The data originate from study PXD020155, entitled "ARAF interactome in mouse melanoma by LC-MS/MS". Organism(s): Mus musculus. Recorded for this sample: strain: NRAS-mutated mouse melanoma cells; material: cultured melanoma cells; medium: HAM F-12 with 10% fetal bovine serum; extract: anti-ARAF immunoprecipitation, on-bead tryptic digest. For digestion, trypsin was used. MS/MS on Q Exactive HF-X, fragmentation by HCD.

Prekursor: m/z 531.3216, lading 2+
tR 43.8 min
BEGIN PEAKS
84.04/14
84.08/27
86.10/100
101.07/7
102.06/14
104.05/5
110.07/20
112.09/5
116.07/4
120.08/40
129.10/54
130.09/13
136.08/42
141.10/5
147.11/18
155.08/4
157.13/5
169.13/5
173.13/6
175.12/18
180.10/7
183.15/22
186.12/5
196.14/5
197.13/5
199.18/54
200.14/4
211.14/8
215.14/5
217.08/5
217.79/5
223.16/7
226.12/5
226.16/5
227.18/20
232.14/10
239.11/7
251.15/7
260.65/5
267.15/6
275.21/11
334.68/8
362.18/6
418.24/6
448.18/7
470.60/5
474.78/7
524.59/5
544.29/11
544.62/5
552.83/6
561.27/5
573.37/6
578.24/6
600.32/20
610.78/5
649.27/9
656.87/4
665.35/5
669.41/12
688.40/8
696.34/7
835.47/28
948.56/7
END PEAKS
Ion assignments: 86.10 (imm. L/I), 129.10 (y1-18), 199.18 (a2), 120.08 (imm. F), 835.47 (y7), 84.08 (imm. K-17), 227.18 (b2), 147.11 (y1), 130.09 (y1-17), 275.21 (y2), 688.40 (y6), 448.18 (int FDNA), 948.56 (y8), 474.78 (y8^2+), 418.24 (y7^2+), 573.37 (y5)
Top hit: ILFDNAIKK, near certain
PTMs: none
Molecular formula: C50H84N12O13
Monoisotopic mass: 1060.6281 Da
From protein: Asparagine synthetase [glutamine-hydrolyzing] (Asns, Q61024)
Location: 237-245
Precursor neutral mass: 1060.629 Da